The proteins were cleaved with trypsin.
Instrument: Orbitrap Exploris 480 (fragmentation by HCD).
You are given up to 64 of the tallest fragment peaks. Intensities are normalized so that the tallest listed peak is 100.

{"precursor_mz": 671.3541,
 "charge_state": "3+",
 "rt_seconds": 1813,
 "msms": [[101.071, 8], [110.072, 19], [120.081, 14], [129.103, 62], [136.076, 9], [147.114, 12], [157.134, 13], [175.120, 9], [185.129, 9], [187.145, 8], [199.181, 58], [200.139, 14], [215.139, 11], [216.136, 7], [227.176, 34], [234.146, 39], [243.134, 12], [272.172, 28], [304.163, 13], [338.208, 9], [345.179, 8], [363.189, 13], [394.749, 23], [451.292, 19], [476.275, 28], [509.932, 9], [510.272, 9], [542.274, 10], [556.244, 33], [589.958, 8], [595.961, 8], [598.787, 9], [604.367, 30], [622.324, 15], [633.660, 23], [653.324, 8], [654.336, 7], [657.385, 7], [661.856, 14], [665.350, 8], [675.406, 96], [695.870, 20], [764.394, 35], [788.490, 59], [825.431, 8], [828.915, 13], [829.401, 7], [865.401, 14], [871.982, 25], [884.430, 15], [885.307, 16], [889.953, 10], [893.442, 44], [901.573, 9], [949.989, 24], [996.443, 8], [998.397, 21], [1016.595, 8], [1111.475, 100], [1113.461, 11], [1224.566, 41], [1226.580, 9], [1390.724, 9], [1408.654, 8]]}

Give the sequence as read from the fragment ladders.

With a charge of 3+, the precursor at m/z 671.3541 amounts to 2011.040 Da as a neutral molecule.

Reading the y ions from the C-terminus, with water plus a proton (19.018) as the start:
y1 147.114: +128.096 = K
y2 234.146: +87.032 = S
y3 363.189: +129.043 = E
y4 476.275: +113.086 = L/I
y5 604.367: +128.092 = K
y6 675.406: +71.039 = A
y7 788.490: +113.084 = L/I
y8 901.573: +113.083 = L/I
y9 1016.595: +115.022 = D
y ion 1390.724: +374.129 = residues left unassigned
From: last y ion; to: whole peptide (MH+); difference: 621.32 = residues left unassigned

Starting from a proton (1.007), the b series reads from the N-terminus:
b2 227.176: +226.169 = a mass that would fit L/I + L/I
b ion 622.324: +395.148 = residues left unassigned
b ion 865.401: +243.077 = maybe D + Q, or E + N; order not shown
b ion 996.443: +131.042 = M
b ion 1111.475: +115.032 = D
b ion 1224.566: +113.091 = L/I

Sequence with mass gaps: {226.169}{395.148}{243.077}MDLLAKLESK. Leu and Ile weigh the same, so both are written L.

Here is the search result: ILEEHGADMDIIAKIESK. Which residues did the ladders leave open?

- IL: calculated 226.168, observed 226.169
- EEH: calculated 395.144, observed 395.148
- GAD: calculated 243.086, observed 243.077
The peptide's calculated mass is 2011.030 Da.

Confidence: confident, 99%
Assigned peaks: 110.072 imm(H) | 129.103 y1-H2O | 147.114 y1 | 157.134 int. IA-CO | 185.129 int. IA | 199.181 a2 | 200.139 int. AK | 215.139 int. LE-CO | 216.136 y2-H2O | 227.176 b2 | 234.146 y2 | 243.134 int. LE | 338.208 y6^2 | 345.179 y3-H2O | 363.189 y3 | 394.749 y7^2 | 451.292 y8^2 | 476.275 y4 | 556.244 b10^2 | 595.961 y16^3 | 604.367 y5 | 622.324 b5 | 633.660 y17^3 | 657.385 y6-H2O | 665.350 prec-H2O^3 | 675.406 y6 | 695.870 y13^2 | 764.394 y14^2 | 788.490 y7 | 825.431 b15^2 | 828.915 y15^2 | 865.401 b8 | 884.430 y16-H2O^2 | 889.953 b16^2 | 893.442 y16^2 | 901.573 y8 | 949.989 y17^2 | 996.443 b9 | 1016.595 y9 | 1111.475 b10 | 1224.566 b11 | 1390.724 y13